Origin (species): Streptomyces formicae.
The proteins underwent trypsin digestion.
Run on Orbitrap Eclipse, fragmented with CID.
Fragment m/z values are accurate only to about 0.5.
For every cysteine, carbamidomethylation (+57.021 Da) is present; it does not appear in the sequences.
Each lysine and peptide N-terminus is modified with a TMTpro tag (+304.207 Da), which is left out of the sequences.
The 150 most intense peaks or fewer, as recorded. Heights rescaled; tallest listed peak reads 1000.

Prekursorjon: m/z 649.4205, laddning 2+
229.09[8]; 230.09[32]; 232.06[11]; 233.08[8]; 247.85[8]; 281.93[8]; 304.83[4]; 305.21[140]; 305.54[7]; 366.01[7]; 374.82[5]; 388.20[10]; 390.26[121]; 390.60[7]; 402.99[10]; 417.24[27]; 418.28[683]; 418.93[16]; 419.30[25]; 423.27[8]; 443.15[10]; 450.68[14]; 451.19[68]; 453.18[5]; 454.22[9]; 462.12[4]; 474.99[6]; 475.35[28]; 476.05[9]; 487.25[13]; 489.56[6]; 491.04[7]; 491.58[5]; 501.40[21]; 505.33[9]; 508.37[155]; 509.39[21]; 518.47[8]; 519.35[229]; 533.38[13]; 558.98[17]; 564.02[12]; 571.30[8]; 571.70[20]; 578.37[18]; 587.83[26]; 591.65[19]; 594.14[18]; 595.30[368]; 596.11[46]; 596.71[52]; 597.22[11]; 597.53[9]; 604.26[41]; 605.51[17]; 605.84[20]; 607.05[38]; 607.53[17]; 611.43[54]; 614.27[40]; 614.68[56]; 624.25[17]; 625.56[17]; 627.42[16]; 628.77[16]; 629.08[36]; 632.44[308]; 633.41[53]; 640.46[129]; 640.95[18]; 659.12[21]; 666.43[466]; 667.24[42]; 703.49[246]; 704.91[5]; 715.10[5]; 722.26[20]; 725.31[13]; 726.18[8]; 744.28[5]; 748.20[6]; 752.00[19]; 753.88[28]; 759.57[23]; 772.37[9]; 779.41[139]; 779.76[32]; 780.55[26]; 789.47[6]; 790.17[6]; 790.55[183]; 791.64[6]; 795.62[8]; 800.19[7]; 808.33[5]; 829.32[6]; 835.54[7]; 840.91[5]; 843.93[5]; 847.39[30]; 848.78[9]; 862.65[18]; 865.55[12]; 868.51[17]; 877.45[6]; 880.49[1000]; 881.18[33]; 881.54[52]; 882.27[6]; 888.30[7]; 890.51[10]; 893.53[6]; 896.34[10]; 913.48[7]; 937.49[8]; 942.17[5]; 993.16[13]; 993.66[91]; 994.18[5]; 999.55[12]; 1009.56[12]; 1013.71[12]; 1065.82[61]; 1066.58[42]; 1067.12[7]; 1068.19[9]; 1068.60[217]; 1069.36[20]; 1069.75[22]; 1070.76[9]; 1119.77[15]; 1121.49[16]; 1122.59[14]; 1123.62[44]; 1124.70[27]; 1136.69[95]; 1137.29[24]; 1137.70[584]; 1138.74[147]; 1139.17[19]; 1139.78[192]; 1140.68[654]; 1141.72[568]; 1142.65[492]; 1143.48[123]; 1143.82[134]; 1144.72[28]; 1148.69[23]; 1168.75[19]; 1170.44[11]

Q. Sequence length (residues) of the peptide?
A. Length: 7 residues.

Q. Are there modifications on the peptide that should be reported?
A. Negative.

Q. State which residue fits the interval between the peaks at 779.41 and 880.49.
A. The observed gap, 101.08, agrees with the residue mass of threonine (T), 101.05.

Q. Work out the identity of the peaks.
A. y1 +K (451.19), y2 +G (508.37), y3 +S (595.30), y4 +A (666.43), y5 +I (779.41), y6 +T (880.49), b1 +I (418.28), b2 +T (519.35), b3 +I (632.44), b4 +A (703.49), b5 +S (790.55), b6 +G (847.39), b2-H2O (501.40), a1 (390.26), precursor-H2O^2 (640.46), y2 iso1 (509.39), y3 iso1 (596.11), b3 iso1 (633.41), y4 iso1 (667.24), b5 iso1 (791.64)

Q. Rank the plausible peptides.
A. ITIASGK
Confidence: high

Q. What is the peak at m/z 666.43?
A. Identity of m/z 666.43: y4 - the last 4 residues (ASGK), charge 1+.

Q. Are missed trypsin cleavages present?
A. Missed cleavages: none.

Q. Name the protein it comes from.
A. Elongation factor G (fusA, A0ABY3WDV1), residues 254 to 260.